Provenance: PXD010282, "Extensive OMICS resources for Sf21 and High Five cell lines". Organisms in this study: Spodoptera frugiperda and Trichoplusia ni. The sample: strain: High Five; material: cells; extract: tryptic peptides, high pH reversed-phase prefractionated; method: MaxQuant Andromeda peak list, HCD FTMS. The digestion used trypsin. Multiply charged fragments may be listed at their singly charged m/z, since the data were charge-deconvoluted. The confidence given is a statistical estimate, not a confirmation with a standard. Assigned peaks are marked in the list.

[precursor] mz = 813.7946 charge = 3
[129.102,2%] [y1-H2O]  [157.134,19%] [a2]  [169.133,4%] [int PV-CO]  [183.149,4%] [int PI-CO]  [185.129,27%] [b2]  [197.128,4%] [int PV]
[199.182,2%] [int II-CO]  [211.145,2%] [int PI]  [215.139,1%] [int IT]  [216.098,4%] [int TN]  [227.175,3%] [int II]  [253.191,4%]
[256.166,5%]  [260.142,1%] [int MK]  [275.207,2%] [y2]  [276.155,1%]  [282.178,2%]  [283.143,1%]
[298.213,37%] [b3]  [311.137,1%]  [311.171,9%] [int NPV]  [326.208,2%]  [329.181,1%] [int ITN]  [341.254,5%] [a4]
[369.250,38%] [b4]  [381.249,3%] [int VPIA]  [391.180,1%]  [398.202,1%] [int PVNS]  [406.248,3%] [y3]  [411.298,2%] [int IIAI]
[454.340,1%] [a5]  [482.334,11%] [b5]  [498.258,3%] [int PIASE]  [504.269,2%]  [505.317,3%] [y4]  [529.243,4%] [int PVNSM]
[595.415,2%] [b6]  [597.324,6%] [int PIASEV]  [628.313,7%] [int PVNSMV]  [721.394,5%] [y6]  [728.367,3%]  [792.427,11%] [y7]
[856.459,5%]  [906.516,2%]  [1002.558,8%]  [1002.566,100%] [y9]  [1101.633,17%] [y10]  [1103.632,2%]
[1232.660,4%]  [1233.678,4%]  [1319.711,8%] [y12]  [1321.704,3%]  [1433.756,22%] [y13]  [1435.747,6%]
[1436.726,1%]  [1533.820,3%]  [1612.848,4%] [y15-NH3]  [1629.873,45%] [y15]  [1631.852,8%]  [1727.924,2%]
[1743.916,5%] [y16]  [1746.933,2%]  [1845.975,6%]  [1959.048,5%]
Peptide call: AIIAIITNPVNSMVPIASEVMKK
Posterior probability: 99%
Other possibilities: none
Mods: none | Elemental formula: C109H191N27O31S2 | Precursor mass error: -0.9 ppm | Bond coverage: 16 of 22 | Observed mass: 2438.362 Da